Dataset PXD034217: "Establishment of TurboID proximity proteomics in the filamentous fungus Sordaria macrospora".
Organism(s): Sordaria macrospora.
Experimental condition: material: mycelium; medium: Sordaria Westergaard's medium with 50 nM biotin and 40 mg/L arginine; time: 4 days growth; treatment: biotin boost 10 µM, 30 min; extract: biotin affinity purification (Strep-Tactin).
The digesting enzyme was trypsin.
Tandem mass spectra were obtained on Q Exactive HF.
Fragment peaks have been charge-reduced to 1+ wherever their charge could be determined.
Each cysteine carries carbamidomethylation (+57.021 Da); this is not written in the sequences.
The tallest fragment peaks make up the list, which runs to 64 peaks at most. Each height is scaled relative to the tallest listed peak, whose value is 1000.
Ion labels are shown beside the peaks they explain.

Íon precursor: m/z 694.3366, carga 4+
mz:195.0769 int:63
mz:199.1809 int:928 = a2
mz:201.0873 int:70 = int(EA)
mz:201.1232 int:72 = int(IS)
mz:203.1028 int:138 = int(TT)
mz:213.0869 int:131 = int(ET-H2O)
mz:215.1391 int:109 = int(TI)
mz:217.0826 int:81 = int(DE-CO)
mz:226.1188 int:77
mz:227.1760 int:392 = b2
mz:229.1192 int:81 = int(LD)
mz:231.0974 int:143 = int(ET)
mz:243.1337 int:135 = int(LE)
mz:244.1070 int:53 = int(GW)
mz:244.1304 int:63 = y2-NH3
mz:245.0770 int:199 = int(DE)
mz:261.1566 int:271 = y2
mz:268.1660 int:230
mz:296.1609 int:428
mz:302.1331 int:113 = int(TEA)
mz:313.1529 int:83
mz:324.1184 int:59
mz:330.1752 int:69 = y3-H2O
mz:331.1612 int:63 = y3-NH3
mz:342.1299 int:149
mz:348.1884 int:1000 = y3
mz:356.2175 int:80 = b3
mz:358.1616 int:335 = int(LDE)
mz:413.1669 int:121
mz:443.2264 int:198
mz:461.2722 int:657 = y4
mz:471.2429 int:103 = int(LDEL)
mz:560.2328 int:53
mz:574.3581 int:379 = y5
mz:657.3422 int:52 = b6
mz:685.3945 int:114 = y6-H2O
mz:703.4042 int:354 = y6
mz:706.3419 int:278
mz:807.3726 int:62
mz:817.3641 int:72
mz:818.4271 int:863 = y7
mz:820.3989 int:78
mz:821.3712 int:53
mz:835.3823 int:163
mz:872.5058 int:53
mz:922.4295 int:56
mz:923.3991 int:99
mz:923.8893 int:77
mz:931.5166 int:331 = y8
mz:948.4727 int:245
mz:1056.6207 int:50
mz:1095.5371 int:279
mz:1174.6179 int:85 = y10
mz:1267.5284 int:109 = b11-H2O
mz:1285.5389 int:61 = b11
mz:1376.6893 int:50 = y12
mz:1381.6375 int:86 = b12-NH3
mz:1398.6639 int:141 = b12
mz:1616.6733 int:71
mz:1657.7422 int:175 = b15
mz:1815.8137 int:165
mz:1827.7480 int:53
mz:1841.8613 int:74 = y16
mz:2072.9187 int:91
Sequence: LLETEAFEDNTITTGWLDELISNK and a sodium ion in place of a proton (+21.982 Da), position not fixed by the fragments, probability 90%
Source protein: Biotin carboxylase (SMACR_09567, A0A8S8ZG96)
Protein positions: 538-561
Observed mass: 2773.317 Da